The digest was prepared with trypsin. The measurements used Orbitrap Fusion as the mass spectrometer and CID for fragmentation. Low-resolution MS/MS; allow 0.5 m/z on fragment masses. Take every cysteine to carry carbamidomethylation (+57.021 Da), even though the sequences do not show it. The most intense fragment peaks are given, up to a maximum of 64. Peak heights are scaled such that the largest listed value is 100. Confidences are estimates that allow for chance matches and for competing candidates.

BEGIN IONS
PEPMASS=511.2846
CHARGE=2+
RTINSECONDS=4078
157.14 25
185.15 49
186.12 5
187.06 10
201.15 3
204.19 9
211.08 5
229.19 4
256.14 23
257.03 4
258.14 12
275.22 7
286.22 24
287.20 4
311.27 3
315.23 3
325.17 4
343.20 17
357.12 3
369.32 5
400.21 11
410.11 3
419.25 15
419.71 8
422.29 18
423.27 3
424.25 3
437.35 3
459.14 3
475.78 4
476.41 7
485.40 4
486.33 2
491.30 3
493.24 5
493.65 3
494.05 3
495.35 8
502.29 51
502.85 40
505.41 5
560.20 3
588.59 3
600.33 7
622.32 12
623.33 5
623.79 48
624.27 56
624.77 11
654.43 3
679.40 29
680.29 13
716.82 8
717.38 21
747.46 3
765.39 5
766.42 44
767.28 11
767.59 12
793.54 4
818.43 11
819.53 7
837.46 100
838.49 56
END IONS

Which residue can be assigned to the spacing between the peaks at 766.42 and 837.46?
A residue mass of 71.04, that of alanine (A), matches the observed gap of 71.04.

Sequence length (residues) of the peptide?
Residue count: 11.

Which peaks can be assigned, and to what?
mz,ion
204.19,y2 +GK
275.22,y3 +A
422.29,y4 +F
622.32,y6 +LS
679.40,y7 +G
766.42,y8 +S
837.46,y9 +A
419.25,y9^2
475.78,y10^2 +L
185.15,b2 +AL
256.14,b3 +A
343.20,b4 +S
400.21,b5 +G
600.33,b7 +LS
747.46,b8 +F
818.43,b9 +A
187.06,y2-NH3
258.14,y3-NH3
491.30,y5-H2O
325.17,b4-H2O
495.35,b6-H2O
157.14,a2
315.23,a4
502.29,prec-H2O^2
423.27,y4 13C
623.33,y6 13C
680.29,y7 13C
767.28,y8 13C
838.49,y9 13C

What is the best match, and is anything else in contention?
ALASGLSFAGK 99%

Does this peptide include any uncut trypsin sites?
No missed sites.